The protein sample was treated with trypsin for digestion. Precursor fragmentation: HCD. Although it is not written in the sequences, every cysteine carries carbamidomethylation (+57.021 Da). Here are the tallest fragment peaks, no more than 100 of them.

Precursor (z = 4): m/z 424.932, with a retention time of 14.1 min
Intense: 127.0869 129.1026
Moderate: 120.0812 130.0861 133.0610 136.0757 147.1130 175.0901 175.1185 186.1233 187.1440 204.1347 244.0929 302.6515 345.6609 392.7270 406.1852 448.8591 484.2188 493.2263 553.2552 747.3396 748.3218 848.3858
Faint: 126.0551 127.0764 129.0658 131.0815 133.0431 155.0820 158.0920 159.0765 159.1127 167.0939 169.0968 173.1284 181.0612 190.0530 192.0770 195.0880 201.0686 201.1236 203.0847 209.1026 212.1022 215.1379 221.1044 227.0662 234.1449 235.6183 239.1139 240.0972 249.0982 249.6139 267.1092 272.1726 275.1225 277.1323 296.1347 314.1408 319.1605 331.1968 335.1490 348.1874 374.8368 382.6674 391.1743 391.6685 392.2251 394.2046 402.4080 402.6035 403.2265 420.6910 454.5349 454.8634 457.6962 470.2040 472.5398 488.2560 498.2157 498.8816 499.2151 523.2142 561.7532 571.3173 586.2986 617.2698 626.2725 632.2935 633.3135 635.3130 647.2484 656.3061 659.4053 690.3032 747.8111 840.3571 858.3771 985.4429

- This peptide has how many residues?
  Residue count: 14.

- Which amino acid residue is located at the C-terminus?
  Arginine [R].

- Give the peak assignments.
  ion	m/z
immonium F	120.0812
immonium C(cam)	133.0431
y1-NH3	158.0920
a2	175.0901
y1	175.1185
b2	203.0847
y4²⁺	277.1323
internal-HTG	296.1347
y2	335.1490
y5²⁺	345.6609
y9³⁺	374.8368
y3	406.1852
b12³⁺	454.8634
y8-H2O²⁺	484.2188
y8²⁺	493.2263
y12³⁺	498.8816
y12³⁺ M+1	499.2151
y4	553.2552
y9²⁺	561.7532
y10-H2O²⁺	617.2698
y10²⁺	626.2725
y5	690.3032
y6	747.3396
y12²⁺	747.8111
y7	848.3858
y8	985.4429

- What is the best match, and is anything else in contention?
  AMDQEHHTGHFACR, probability 99%

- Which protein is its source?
  Four and A half lim domains (A0A068Y1Z9), residues 270 to 283.

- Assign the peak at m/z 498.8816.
  The m/z 498.8816 peak is y12³⁺, meaning the last 12 residues (DQEHHTGHFACR), charge 3+.

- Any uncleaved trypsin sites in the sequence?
  Missed cleavages: none.

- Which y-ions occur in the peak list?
  y1, y2, y3, y4, y5, y6, y7, y8, y9, y10 and y12.